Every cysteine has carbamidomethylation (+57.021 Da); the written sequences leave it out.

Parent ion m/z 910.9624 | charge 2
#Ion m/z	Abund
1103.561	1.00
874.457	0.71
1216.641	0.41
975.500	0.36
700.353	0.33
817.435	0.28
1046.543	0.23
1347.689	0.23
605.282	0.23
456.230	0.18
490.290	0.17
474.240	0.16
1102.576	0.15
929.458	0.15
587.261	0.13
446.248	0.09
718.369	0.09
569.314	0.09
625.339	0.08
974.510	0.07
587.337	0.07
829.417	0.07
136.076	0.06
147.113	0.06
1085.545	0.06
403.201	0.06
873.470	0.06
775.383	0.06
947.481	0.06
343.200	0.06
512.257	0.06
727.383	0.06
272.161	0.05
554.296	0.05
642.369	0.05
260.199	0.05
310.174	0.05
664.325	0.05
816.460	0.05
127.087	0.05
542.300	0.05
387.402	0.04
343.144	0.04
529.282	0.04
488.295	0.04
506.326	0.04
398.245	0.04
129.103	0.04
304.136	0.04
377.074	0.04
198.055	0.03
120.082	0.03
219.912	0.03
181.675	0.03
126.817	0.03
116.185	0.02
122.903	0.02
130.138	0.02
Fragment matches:
147.113  y1 +K
260.199  y2 +I
490.290  y4 +TQ[+0.9840]
817.435  y7 +PTE
874.457  y8 +G
975.500  y9 +T
1046.543  y10 +A
1103.561  y11 +G
1216.641  y12 +L
1347.689  y13 +M
304.136  b3 +AMT
474.240  b5 +GL
605.282  b6 +M
718.369  b7 +L
775.383  b8 +G
947.481  b10 +AT
129.103  y1-H2O
1085.545  y11-H2O
343.144  b4-H2O
456.230  b5-H2O
700.353  b7-H2O
929.458  b10-H2O
446.248  a5
272.161  internal-TGL
343.200  internal-LGAT
403.201  internal-MTGL
First choice: AMTGLMLGATGPTETQ[+0.9840]IK
How sure: 0.99
Monoisotopic mass: 1819.9060 Da | Error: +2.3 ppm | Cleavages seen: 11 of 17 | From protein: Protein Z-dependent protease inhibitor (SERPINA10, Q9UK55) | Taxon: Homo sapiens | Order not shown by the fragments: A1-T3, G4-L5, P12-E14, T15-Q16

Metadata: Taxonomy: Homo sapiens. These are HCD spectra.